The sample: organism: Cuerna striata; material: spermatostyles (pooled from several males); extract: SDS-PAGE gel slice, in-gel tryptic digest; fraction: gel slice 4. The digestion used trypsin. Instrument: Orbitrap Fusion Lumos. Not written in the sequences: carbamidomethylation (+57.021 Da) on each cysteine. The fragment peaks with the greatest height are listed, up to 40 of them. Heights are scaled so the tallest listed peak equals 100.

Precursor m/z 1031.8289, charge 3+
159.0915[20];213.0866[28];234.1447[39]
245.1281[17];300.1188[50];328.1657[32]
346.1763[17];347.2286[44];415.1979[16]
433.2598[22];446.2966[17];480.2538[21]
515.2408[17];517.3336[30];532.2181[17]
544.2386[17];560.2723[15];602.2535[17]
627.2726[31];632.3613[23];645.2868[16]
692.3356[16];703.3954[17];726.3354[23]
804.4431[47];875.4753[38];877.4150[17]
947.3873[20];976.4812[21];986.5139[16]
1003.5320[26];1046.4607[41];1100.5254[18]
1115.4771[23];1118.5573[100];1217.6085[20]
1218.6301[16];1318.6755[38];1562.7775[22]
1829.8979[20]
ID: TDAGGLSCANVSVPDSPFTVDQATADAVLSK (prob. 99%)
Theoretical neutral mass: 3092.4608 Da
Error: +1.3 ppm
Matched intensity: 72%
Cleavages seen: 15 of 30
Measured neutral mass: 3092.465 Da
Labelled peaks: y11 at 1118.56; int. PDS at 300.12; y8 at 804.44; y3 at 347.23; b11 at 1046.46; y2 at 234.14; y13 at 1318.68; y9 at 875.48; int. PFT-H2O at 328.17; y5 at 517.33; int. PD at 213.09; y10 at 1003.53; b12-H2O at 1115.48; y6 at 632.36; y15 at 1562.78; b10 at 947.39; b6 at 515.24; y4 at 446.30; int. PFT at 346.18; y7 at 703.40; int. PF at 245.13; int. PDSPF at 544.24; int. PDSPFT at 645.29; y10-NH3 at 986.51; int. PFTVD at 560.27